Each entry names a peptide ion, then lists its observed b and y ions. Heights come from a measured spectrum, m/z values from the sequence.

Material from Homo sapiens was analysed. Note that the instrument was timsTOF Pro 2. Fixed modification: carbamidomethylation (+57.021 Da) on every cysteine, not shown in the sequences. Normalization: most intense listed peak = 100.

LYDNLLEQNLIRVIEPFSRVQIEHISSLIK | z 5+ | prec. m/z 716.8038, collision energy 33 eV
- 277.155 [35] = b2
- 373.281 [28] = y3
- 392.182 [16] = b3
- 399.248 [31] = y7^2
- 460.313 [24] = y4
- 463.769 [50] = y8^2
- 506.225 [61] = b4
- 547.345 [28] = y5
- 619.309 [3] = b5
- 660.429 [20] = y6
- 743.407 [16] = b12^2
- 755.441 [22] = y13^2
- 792.941 [47] = b13^2
- 797.488 [25] = y7
- 877.502 [100] = y15^2
- 942.023 [15] = y16^2
- 998.565 [28] = y17^2
- 1079.581 [24] = b18^2

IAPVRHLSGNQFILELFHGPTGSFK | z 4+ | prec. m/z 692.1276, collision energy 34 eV
- 415.711 [42] = y8^2
- 489.246 [49] = y9^2
- 523.299 [53] = b10^2
- 537.351 [65] = b5
- 545.788 [47] = y10^2
- 587.328 [62] = b11^2
- 610.309 [61] = y11^2
- 636.335 [4] = y6
- 660.862 [36] = b12^2
- 666.851 [58] = y12^2
- 674.410 [50] = b6
- 693.357 [100] = y7
- 717.404 [48] = b13^2
- 723.393 [35] = y13^2
- 787.494 [25] = b7
- 796.927 [62] = y14^2
- 830.416 [52] = y8
- 838.468 [55] = b15^2
- 860.956 [25] = y15^2
- 874.526 [60] = b8
- 977.484 [39] = y9
- 990.005 [40] = y18^2
- 1037.073 [44] = b18^2
- 1045.590 [15] = b10
- 1046.547 [40] = y19^2
- 1090.568 [30] = y10
- 1219.611 [36] = y11
- 1332.695 [16] = y12

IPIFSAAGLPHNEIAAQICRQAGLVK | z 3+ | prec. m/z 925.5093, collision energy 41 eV
- 466.261 [33] = y8^2
- 471.297 [26] = b4
- 558.329 [31] = b5
- 629.366 [42] = b6
- 700.403 [50] = b7
- 757.424 [35] = b8
- 835.954 [29] = y15^2
- 870.508 [38] = b9
- 931.514 [16] = y8
- 953.010 [42] = y17^2
- 967.561 [34] = b10
- 1009.552 [51] = y18^2
- 1038.063 [100] = y19^2
- 1073.581 [42] = y20^2
- 1109.100 [24] = y21^2
- 1152.616 [39] = y22^2
- 1226.150 [51] = y23^2
- 1243.694 [11] = y11
- 1265.173 [50] = b24^2
- 1282.692 [57] = y24^2

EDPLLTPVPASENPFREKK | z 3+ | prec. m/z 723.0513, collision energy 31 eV
- 245.077 [32] = b2
- 275.208 [22] = y2
- 455.214 [40] = b4
- 568.298 [92] = b5
- 651.844 [34] = y11^2
- 669.345 [27] = b6
- 749.904 [100] = y13^2
- 800.428 [48] = y14^2
- 856.970 [49] = y15^2
- 913.512 [13] = y16^2
- 962.039 [38] = y17^2
- 1205.627 [24] = y10

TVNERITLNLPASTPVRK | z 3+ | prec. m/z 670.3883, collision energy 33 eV
- 357.201 [26] = b6^2
- 428.256 [100] = y8^2
- 464.267 [26] = b8^2
- 484.798 [49] = y9^2
- 499.335 [56] = y4
- 521.288 [13] = b9^2
- 541.819 [16] = y10^2
- 577.830 [32] = b10^2
- 598.362 [23] = y11^2
- 600.310 [11] = b5
- 600.383 [16] = y5
- 626.356 [27] = b11^2
- 661.875 [17] = b12^2
- 687.415 [28] = y6
- 713.394 [13] = b6
- 758.452 [37] = y7
- 783.478 [13] = y14^2
- 814.442 [15] = b7
- 855.505 [59] = y8
- 905.021 [41] = y16^2
- 927.526 [18] = b8
- 954.555 [13] = y17^2
- 968.589 [13] = y9
- 1041.569 [28] = b9
- 1082.632 [14] = y10
- 1154.653 [27] = b10
- 1322.743 [11] = b12

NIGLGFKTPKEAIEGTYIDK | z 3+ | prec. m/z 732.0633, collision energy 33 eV
- 228.134 [11] = b2
- 262.140 [24] = y2
- 285.156 [45] = b3
- 375.224 [21] = y3
- 398.240 [40] = b4
- 413.203 [2] = y7^2
- 455.261 [9] = b5
- 505.264 [15] = y9^2
- 528.814 [26] = b10^2
- 538.287 [19] = y4
- 593.335 [29] = b11^2
- 602.330 [25] = b6
- 628.854 [35] = b12^2
- 639.335 [18] = y5
- 682.359 [22] = y12^2
- 685.396 [38] = b13^2
- 696.356 [15] = y6
- 730.425 [21] = b7
- 732.883 [20] = y13^2
- 796.930 [24] = y14^2
- 825.399 [56] = y7
- 831.472 [32] = b8
- 870.464 [32] = y15^2
- 898.975 [13] = y16^2
- 928.525 [18] = b9
- 938.483 [18] = y8
- 955.517 [18] = y17^2
- 967.025 [16] = b18^2
- 984.028 [100] = y18^2
- 1009.520 [18] = y9
- 1024.539 [21] = b19^2
- 1056.620 [11] = b10
- 1138.563 [19] = y10
- 1266.658 [29] = y11
- 1363.710 [16] = y12

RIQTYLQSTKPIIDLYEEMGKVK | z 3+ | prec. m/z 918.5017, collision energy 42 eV
- 562.338 [55] = y5
- 610.343 [58] = b10^2
- 662.362 [44] = b5
- 715.412 [59] = b12^2
- 767.913 [50] = y13^2
- 775.446 [80] = b6
- 829.467 [92] = b14^2
- 831.960 [54] = y14^2
- 882.484 [70] = y15^2
- 903.505 [77] = b7
- 990.537 [38] = b8
- 1032.062 [66] = b17^2
- 1091.584 [53] = b9
- 1128.103 [100] = y19^2
- 1190.615 [44] = b20^2
- 1211.598 [51] = y10
- 1254.662 [73] = b21^2
- 1324.682 [37] = y11
- 1534.819 [64] = y13

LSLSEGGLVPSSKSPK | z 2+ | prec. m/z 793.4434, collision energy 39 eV
- 401.239 [91] = b4
- 530.282 [52] = b5
- 633.357 [81] = y6
- 644.325 [84] = b7
- 730.409 [88] = y7
- 829.478 [88] = y8
- 856.477 [62] = b9
- 942.562 [85] = y9
- 953.530 [88] = b10
- 1056.605 [100] = y11
- 1185.647 [67] = y12
- 1342.721 [64] = b14

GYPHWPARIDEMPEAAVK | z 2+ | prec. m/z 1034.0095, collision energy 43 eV
- 388.255 [63] = y4
- 455.204 [54] = b4
- 614.351 [31] = y6
- 641.283 [62] = b5
- 745.391 [100] = y7
- 874.434 [51] = y8
- 1193.585 [62] = b10
- 1453.668 [26] = b12

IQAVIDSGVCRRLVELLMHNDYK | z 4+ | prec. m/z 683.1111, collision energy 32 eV
- 242.150 [50] = b2
- 310.176 [100] = y2
- 313.187 [35] = b3
- 412.255 [30] = b4
- 460.718 [11] = y7^2
- 539.246 [19] = y4
- 631.316 [8] = y10^2
- 640.366 [34] = b6
- 676.305 [27] = y5
- 848.962 [43] = b15^2
- 923.974 [42] = y14^2
- 1045.535 [35] = y17^2
- 1209.125 [20] = y20^2

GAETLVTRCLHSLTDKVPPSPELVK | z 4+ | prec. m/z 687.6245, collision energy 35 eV
- 359.265 [50] = y3
- 433.753 [100] = y8^2
- 472.240 [30] = b5
- 488.308 [43] = y4
- 585.361 [29] = y5
- 619.819 [49] = b11^2
- 672.356 [23] = b7
- 672.393 [49] = y6
- 755.430 [33] = y14^2
- 769.445 [49] = y7
- 827.914 [35] = b15^2
- 866.498 [55] = y8
- 891.962 [46] = b16^2
- 941.496 [50] = b17^2
- 960.517 [31] = y17^2
- 990.023 [51] = b18^2
- 1101.572 [25] = b10
- 1130.591 [68] = b21^2
- 1238.631 [49] = b11
- 1325.663 [19] = b12

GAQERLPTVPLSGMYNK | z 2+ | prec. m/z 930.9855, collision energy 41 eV
- 542.268 [50] = b5
- 555.260 [100] = y4
- 655.352 [30] = b6
- 699.313 [64] = y6
- 909.450 [69] = y8
- 952.521 [25] = b9
- 1206.619 [83] = y11

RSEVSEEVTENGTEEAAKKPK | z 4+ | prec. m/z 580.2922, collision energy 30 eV
- 373.183 [51] = b3
- 472.251 [19] = b4
- 500.355 [55] = y4
- 559.283 [38] = b5
- 586.817 [100] = y11^2
- 642.430 [51] = y6
- 651.338 [69] = y12^2
- 688.326 [53] = b6
- 701.862 [71] = y13^2
- 751.396 [42] = y14^2
- 771.472 [44] = y7
- 815.918 [16] = y15^2
- 817.369 [47] = b7
- 880.439 [81] = y16^2
- 900.515 [24] = y8
- 916.437 [43] = b8

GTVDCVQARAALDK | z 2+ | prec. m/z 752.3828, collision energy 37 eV
- 373.172 [76] = b4
- 375.224 [11] = y3
- 533.202 [51] = b5
- 760.329 [52] = b7
- 872.495 [100] = y8
- 971.563 [54] = y9
- 1129.542 [44] = b11
- 1131.594 [47] = y10
- 1242.626 [30] = b12
- 1246.621 [6] = y11